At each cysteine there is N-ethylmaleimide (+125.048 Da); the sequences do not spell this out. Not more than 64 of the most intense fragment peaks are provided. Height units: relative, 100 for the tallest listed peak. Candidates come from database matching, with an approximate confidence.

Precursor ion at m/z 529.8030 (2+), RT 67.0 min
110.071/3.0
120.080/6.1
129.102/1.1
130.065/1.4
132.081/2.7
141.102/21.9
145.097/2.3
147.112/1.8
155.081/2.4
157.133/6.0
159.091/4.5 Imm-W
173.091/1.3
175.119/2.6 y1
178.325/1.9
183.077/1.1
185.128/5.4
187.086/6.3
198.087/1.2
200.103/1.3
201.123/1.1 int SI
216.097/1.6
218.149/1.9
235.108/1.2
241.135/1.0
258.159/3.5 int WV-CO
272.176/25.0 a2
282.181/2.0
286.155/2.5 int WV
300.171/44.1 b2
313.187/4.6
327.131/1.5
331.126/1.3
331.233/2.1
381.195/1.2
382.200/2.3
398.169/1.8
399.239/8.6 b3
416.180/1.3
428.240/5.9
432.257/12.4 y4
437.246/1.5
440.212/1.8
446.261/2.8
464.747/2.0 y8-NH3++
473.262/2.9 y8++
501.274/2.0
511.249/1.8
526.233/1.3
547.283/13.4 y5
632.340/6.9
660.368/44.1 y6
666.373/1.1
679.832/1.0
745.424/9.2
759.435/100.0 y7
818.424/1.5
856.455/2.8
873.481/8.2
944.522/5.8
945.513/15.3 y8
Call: IWVIDGSIR
Assignment confidence: 99%
Mods: none
Elemental formula: C49H79N13O13
Monoisotopic mass: 1057.5920 Da
Precursor mass error: -0.5 ppm
Matched intensity: 66%
Neutral mass: 1057.591 Da
Order not fixed by the main ion series: G6-I8
Likely also present: LAQLWDIAK (2+), giving y1 = 147.11 | b2 = 185.13 | y2 = 218.15 | b3 = 313.19 | y3 = 331.23 | y4 = 446.26 | y5 = 632.34 | y6 = 745.42 | y7 = 873.48 | y8 = 944.52

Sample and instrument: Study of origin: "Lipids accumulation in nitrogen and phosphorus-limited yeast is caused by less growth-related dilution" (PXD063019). The study's record names Yarrowia lipolytica and Rhodotorula toruloides. The sample: strain: IFO0880; material: cells; method: label-free data-dependent acquisition, Orbitrap Fusion Lumos. Digestion protease: trypsin. Precursor fragmentation: HCD.